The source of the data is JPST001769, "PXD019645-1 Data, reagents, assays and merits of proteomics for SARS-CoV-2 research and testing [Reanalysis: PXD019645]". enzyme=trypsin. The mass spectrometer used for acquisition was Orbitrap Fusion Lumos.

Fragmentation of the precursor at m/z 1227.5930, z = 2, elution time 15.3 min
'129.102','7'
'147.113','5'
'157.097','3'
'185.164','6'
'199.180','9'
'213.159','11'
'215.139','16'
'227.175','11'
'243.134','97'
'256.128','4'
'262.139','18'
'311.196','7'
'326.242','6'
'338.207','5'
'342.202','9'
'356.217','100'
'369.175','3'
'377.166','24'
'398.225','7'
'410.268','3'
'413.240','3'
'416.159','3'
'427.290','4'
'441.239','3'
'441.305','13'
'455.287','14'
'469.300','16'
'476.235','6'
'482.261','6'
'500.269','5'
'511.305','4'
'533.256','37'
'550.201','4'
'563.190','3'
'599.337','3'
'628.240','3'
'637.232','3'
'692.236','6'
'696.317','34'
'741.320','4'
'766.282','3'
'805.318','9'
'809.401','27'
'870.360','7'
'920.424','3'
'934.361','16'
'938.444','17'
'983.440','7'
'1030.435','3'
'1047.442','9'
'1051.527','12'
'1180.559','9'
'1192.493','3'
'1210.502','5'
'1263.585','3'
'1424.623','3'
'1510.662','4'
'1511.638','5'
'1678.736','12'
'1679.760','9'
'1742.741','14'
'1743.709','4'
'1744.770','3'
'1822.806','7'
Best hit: LELLVGSPASC[Carbamidomethyl]M[Oxidation]ELELYGVDDK
Confidence: 0.99
Modified residues: carbamidomethylation on C11 and oxidation on M12
Elemental formula: C106H172N24O38S2
Backbone bonds with an ion: 14 of 21
Neutral mass: 2453.171 Da
Assignments: 147.113 -> y1; 262.139 -> y2; 377.166 -> y3; 476.235 -> y4; 533.256 -> y5; 696.317 -> y6; 809.401 -> y7; 938.444 -> y8; 1051.527 -> y9; 1180.559 -> y10; 1742.741 -> y15; 243.134 -> b2; 356.217 -> b3; 469.300 -> b4; 129.102 -> y1-H2O; 1510.662 -> y13-CH4SO; 1822.806 -> y17-CH4SO; 338.207 -> b3-H2O; 215.139 -> a2; 441.305 -> a4; 157.097 -> VG internal; 185.164 -> LV-CO internal; 199.180 -> LL-CO internal; 213.159 -> LV internal; 227.175 -> LL internal; 256.128 -> SPA internal; 326.242 -> LLV internal; 416.159 -> PASC[Carbamidomethyl] internal; 455.287 -> ELLV internal; 550.201 -> C[Carbamidomethyl]M[Oxidation]EL internal; 563.190 -> PASC[Carbamidomethyl]M[Oxidation] internal; 692.236 -> PASC[Carbamidomethyl]M[Oxidation]E internal